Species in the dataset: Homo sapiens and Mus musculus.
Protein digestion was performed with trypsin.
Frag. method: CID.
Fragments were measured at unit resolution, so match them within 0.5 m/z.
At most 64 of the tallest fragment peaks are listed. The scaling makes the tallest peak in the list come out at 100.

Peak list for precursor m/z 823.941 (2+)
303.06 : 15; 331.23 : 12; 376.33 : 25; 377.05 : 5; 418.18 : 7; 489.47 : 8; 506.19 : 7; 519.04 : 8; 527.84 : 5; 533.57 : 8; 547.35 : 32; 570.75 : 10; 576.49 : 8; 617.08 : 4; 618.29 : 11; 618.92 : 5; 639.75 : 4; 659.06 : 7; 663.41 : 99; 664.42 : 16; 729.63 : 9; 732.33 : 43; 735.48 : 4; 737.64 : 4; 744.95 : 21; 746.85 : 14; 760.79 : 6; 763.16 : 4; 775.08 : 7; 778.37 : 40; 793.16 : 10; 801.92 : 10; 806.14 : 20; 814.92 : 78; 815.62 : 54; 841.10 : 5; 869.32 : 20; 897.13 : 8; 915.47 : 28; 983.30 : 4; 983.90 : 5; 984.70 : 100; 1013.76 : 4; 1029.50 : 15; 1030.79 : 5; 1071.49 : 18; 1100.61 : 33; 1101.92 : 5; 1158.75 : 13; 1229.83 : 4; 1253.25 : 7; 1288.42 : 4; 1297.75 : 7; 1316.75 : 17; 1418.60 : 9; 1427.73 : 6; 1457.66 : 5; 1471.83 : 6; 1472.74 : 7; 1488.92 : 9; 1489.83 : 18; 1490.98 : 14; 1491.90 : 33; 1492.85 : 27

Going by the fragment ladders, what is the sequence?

Precursor m/z 823.941 at 2+ works out to 1645.867 Da neutral mass.

Reading the y ions from the C-terminus, with water plus a proton (19.018) as the start:
y1 376.33: +357.31 = K(+229.16)
y2 489.47: +113.14 = L/I
y3 576.49: +87.02 = S
y4 663.41: +86.92 = S
y5 778.37: +114.96 = D
y6 915.47: +137.10 = H
y7 1029.50: +114.03 = N
y8 1100.61: +71.11 = A
y10 1316.75: +216.14 = a gap that may be D + T, or E + S (this step gives no order)
Beyond the last y ion, up to the whole peptide (MH+): 330.12 = T with the terminal +229.16

b ions read from the N-terminal end; the starting point is a proton (1.007):
b1 331.23: +330.22 = T with the terminal +229.16
b2 418.18: +86.95 = S
b3 547.35: +129.17 = E
b4 618.29: +70.94 = A
b5 732.33: +114.04 = N
b6 869.32: +136.99 = H
b8 1071.49: +202.17 = a gap that may be A + M, or D + S, or T + T (this step gives no order)
Between the last b ion and the whole peptide (MH+ - H2O): 557.37 = an open gap

Answer: the peptide is [TMT6plex]-TSEANHDSSLK[TMT6plex], with calculated mass 1645.868 Da. Caveat: nothing in these steps tells L from I.

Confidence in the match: 99%
Marked peaks:
| m/z | ion |
|---|---|
| 663.41 | y4 |
| 814.92 | precursor-H2O++ |
| 732.33 | b5 |
| 778.37 | y5 |
| 1100.61 | y8 |
| 547.35 | b3 |
| 915.47 | y6 |
| 376.33 | y1 |
| 869.32 | b6 |
| 1071.49 | b8 |
| 1316.75 | y10 |
| 664.42 | y4 isotope |
| 1029.50 | y7 |
| 331.23 | b1 |
| 618.29 | b4 |
| 489.47 | y2 |
| 576.49 | y3 |
| 418.18 | b2 |
| 659.06 | y10++ |